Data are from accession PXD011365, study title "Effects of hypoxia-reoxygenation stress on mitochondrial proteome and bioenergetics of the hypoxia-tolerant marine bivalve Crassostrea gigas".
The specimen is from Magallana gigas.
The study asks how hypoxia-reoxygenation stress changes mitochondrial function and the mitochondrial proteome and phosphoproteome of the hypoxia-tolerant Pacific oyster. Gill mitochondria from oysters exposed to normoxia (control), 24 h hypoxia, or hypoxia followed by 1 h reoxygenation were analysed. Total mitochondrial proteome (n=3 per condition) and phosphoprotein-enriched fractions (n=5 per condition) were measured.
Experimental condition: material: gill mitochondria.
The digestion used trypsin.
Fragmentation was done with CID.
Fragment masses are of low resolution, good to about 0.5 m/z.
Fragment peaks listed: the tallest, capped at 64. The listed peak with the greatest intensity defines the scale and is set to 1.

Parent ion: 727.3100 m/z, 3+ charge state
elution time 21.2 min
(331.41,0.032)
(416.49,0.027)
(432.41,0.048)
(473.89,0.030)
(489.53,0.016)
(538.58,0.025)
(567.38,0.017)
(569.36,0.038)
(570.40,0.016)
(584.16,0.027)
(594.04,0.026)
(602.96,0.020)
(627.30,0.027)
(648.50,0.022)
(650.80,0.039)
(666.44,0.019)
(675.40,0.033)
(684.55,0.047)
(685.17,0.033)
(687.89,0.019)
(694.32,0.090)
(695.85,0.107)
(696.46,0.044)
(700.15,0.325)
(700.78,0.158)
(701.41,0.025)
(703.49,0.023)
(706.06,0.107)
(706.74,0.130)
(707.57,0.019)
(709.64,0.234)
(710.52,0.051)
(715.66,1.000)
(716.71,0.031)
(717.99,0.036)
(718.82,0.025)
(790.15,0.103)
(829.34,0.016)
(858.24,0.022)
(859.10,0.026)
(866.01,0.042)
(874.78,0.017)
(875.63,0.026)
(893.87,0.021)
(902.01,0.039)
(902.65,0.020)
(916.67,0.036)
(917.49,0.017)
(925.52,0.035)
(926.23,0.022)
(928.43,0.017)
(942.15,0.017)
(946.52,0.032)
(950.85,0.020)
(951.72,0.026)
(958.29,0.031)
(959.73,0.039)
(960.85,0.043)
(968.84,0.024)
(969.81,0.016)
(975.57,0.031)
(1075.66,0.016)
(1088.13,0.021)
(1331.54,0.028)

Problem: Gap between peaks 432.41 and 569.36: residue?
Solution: The spacing of 136.95 matches histidine (H), whose residue mass is 137.06.

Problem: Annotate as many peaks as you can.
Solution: y3 331.41, y4 432.41, y9++ 538.58, y5 569.36, y5 M+1 570.40, b5-H2O 584.16, y10++ 602.96, b12++ 675.40, b13-H2O++ 715.66, y12++ 717.99, y14++ 790.15, y16++ 902.01, b16++ 925.52, y8 946.52, b17++ 968.84, y17++ 975.57, b12-H2O 1331.54

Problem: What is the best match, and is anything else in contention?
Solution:
#1 ETM(+15.99)SHGSTEEEDVYHTSPK (0.99)